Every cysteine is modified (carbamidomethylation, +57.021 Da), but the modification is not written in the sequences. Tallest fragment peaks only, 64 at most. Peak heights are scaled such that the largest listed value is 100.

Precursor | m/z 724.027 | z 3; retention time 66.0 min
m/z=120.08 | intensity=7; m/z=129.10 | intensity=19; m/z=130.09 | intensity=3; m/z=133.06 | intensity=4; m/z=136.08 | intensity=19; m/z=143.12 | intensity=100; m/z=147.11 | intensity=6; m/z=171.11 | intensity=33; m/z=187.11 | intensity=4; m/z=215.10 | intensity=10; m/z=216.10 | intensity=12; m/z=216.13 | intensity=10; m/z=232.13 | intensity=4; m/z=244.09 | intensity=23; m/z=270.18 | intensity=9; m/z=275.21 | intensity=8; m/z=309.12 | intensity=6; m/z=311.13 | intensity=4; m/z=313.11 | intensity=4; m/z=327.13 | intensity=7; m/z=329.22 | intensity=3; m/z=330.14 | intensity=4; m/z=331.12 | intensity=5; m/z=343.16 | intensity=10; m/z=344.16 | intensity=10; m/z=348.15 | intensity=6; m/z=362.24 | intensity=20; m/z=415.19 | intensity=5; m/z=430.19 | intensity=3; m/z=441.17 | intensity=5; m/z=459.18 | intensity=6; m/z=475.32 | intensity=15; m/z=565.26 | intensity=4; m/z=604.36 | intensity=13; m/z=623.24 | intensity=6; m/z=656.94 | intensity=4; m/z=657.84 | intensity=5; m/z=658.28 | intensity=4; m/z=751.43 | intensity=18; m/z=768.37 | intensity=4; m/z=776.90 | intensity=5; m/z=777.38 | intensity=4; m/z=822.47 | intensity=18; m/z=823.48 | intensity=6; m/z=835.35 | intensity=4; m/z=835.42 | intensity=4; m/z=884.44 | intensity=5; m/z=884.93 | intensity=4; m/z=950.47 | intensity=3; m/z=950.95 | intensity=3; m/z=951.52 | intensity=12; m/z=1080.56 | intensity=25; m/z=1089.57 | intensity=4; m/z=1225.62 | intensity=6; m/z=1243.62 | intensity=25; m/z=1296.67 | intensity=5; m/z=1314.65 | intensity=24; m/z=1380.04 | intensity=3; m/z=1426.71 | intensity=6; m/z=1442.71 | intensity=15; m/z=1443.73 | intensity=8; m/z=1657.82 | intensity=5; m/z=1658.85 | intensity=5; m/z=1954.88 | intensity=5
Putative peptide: GIVDQSQQAYQ(+0.98)EAFEISKK - high
PTMs: deamidation on Q11 | Chemical formula: C95H148N24O34 | Species: Homo sapiens | Measured neutral mass: 2169.059 Da
Identified fragments: 120.08 -> F immonium, 129.10 -> y(1)-H2O, 130.09 -> y(1)-NH3, 136.08 -> Y immonium, 143.12 -> a(2), 147.11 -> y(1), 171.11 -> b(2), 187.11 -> VD-CO internal, 215.10 -> VD internal, 216.10 -> QS internal, 216.13 -> SK internal, 244.09 -> DQ internal, 270.18 -> b(3), 275.21 -> y(2), 313.11 -> DQS-H2O internal, 329.22 -> ISK internal, 330.14 -> EAF-H2O internal, 331.12 -> DQS internal, 343.16 -> VDQ internal, 344.16 -> QSQ internal, 348.15 -> EAF internal, 362.24 -> y(3), 415.19 -> SQQA internal, 430.19 -> VDQS internal, 459.18 -> DQSQ internal, 475.32 -> y(4), 604.36 -> y(5), 751.43 -> y(6), 777.38 -> y(13)-NH3^2, 822.47 -> y(7), 884.93 -> y(15)-NH3^2, 950.95 -> y(16)^2, 951.52 -> y(8), 1080.56 -> y(9), 1243.62 -> y(10), 1314.65 -> y(11), 1442.71 -> y(12)

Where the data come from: Sample organism: Homo sapiens. Experimental condition: clinical group: histologically normal; time: adult; material: platelets; extract: SDS-PAGE gel protein fractionation; method: gel fractionation, LTQ Orbitrap Elite; fraction: 17. For digestion, trypsin was used. Fragmentation: HCD.